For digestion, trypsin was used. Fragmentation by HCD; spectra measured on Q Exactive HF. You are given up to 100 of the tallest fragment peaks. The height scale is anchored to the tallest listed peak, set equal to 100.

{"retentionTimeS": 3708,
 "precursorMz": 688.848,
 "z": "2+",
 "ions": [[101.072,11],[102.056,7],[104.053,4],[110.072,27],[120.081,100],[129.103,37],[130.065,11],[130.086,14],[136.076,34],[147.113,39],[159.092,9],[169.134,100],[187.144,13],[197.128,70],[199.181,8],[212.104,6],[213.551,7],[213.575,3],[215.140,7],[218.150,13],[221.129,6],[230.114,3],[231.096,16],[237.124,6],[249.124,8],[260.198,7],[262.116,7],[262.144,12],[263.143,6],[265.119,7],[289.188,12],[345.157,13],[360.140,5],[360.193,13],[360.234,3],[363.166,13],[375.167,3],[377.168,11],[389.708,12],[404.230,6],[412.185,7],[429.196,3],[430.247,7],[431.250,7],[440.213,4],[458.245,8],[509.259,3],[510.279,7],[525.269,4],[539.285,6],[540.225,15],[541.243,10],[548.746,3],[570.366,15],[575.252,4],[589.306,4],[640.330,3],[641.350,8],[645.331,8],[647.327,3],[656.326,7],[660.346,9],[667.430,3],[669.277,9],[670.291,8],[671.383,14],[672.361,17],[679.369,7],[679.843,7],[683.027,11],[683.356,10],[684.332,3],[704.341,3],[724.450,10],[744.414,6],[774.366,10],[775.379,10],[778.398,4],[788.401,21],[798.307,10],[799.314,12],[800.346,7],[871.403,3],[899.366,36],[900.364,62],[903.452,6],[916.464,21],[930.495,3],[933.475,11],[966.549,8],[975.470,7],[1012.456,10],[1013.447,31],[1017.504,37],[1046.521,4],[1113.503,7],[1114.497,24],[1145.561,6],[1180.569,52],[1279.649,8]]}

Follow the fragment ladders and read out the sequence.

Precursor (2+) at m/z 688.848: neutral mass 1375.681 Da.

y series, read from the C-terminus, beginning at water plus a proton (19.018):
y1 147.113: +128.095 = K
y2 218.150: +71.037 = A
y3 289.188: +71.038 = A
y? 570.366: +281.178 = a gap, not read here
y? 788.401: +218.035 = a gap that may be C + D (this step gives no order)
y? 916.464: +128.063 = Q
y? 1017.504: +101.040 = T
y? 1180.569: +163.065 = Y
y? 1279.649: +99.080 = V
Final y -> MH+: 97.04 = P

In the b series, reading runs from the N-terminus and begins at a proton (1.007):
b2 197.128: +196.121 = a gap that may be P + V (this step gives no order)
b3 360.193: +163.065 = Y
b5 589.306: +229.113 = a gap that may be Q + T (this step gives no order)

Together the steps give PVYTQ[gap 218.035][gap 281.178]AAK, with each open stretch written as its mass.

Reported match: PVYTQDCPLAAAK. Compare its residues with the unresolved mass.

Gap 218.035 -> DC (218.036)
Gap 281.178 -> PLA (281.174)
The whole peptide comes to 1375.681 Da, against 1375.681 measured.

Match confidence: secure, 99%
Fragment assignments: 169.13 a2; 197.13 b2; 1180.57 y11; 147.11 y1; 1017.50 y10; 129.10 y1-H2O; 136.08 immonium Y; 788.40 y8; 916.46 y9; 570.37 y6; 130.09 y1-NH3; 218.15 y2; 360.19 b3; 289.19 y3; 101.07 immonium Q; 1279.65 y12; 679.84 precursor-H2O(2+); 589.31 b5; 640.33 y12(2+); 509.26 y10(2+)